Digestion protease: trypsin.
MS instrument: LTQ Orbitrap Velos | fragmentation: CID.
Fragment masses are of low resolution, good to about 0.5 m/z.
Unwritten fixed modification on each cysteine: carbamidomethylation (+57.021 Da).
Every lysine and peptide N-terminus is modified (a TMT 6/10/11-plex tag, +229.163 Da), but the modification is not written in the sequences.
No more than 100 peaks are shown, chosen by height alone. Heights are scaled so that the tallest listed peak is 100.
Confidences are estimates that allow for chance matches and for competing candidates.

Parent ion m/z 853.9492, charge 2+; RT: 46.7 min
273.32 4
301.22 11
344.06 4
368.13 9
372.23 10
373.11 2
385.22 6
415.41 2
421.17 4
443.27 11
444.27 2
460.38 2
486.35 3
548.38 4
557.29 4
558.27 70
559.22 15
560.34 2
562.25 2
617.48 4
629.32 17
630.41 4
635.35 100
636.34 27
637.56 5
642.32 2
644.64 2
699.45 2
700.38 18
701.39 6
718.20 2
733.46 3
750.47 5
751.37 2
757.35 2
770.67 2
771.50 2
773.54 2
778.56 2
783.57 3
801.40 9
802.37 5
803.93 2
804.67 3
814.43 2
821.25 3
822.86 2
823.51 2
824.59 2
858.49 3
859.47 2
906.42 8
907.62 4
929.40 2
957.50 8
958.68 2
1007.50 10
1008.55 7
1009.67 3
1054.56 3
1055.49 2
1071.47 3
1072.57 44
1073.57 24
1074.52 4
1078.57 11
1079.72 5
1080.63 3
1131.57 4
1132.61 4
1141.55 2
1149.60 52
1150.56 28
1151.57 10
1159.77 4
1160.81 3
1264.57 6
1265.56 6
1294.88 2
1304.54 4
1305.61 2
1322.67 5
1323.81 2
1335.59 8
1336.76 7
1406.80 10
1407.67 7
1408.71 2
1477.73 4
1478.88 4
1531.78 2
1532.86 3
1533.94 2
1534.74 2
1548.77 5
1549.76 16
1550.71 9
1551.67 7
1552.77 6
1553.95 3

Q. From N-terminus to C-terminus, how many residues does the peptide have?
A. The peptide is 15 residues long.

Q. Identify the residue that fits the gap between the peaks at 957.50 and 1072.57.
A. Delta = 115.07; match: aspartate (D) (residue mass 115.03).

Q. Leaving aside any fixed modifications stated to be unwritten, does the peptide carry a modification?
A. Nope.

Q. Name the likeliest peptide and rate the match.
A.
1. AAADAATGVDSYPLR	0.99

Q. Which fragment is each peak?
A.
- y3, 385.22
- y4, 548.38
- y5, 635.35
- y6, 750.47
- y8, 906.42
- y9, 1007.50
- y10, 1078.57
- y11, 1149.60
- y12, 1264.57
- y13, 1335.59
- y14, 1406.80
- b1, 301.22
- b2, 372.23
- b3, 443.27
- b4, 558.27
- b5, 629.32
- b6, 700.38
- b7, 801.40
- b8, 858.49
- b9, 957.50
- b10, 1072.57
- b12, 1322.67
- b14, 1532.86
- y3-NH3, 368.13
- y11-NH3, 1132.61
- b10-H2O, 1054.56
- b11-H2O, 1141.55
- b12-H2O, 1304.54
- b2 13C, 373.11
- b3 13C, 444.27
- b4 13C, 559.22
- b5 13C, 630.41
- y5 13C, 636.34
- b6 13C, 701.39
- y6 13C, 751.37
- b7 13C, 802.37
- b9 13C, 958.68
- y9 13C, 1008.55
- b10 13C, 1073.57
- y10 13C, 1079.72
- y11 13C, 1150.56
- y12 13C, 1265.56
- b12-H2O 13C, 1305.61
- b12 13C, 1323.81
- y13 13C, 1336.76
- y14 13C, 1407.67
- b14 13C, 1533.94

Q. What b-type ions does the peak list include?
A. b1, b2, b3, b4, b5, b6, b7, b8, b9, b10, b12 and b14.